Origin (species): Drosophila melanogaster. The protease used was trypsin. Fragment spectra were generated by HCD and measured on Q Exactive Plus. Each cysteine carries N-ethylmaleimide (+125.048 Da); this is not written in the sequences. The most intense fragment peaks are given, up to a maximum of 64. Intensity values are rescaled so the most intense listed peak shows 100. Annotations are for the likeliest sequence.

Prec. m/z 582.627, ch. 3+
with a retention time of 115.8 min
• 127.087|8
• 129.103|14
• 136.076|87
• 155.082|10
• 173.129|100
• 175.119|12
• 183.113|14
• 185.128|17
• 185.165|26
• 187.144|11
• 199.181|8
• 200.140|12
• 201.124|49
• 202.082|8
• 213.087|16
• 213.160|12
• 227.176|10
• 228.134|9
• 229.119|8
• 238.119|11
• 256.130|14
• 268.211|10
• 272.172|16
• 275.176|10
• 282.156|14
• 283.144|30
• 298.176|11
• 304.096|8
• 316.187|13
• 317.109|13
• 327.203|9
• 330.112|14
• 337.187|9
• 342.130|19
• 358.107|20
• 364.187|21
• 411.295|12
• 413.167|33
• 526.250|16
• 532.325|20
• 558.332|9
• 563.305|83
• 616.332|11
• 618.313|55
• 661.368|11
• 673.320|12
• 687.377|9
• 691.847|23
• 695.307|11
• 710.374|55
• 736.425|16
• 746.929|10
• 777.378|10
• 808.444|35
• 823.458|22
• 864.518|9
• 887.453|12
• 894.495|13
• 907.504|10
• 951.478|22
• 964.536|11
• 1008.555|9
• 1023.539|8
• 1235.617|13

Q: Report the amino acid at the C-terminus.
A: Arginine, written R.

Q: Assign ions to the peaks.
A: 175.119 [y1 +R]; 272.172 [y2 +P]; 563.305 [y5 +PGH]; 282.156 [y5^2]; 710.374 [y6 +F]; 823.458 [y7 +I]; 894.495 [y8 +A]; 1023.539 [y9 +E]; 1235.617 [y11 +PD]; 618.313 [y11^2]; 691.847 [y12^2 +F]; 201.124 [b2 +SL]; 364.187 [b3 +Y]; 183.113 [b2-H2O]; 777.378 [b14-H2O^2]; 173.129 [a2]; 127.087 [internal PG-CO]; 155.082 [internal PG]; 185.128 [internal AI]; 213.087 [internal PD]; 342.130 [internal PDE]; 413.167 [internal PDEA]; 526.250 [internal PDEAI]; 673.320 [internal PDEAIF]; 136.076 [imm. Y]

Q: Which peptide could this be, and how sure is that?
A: SLYFPDEAIFPGHPR, 0.99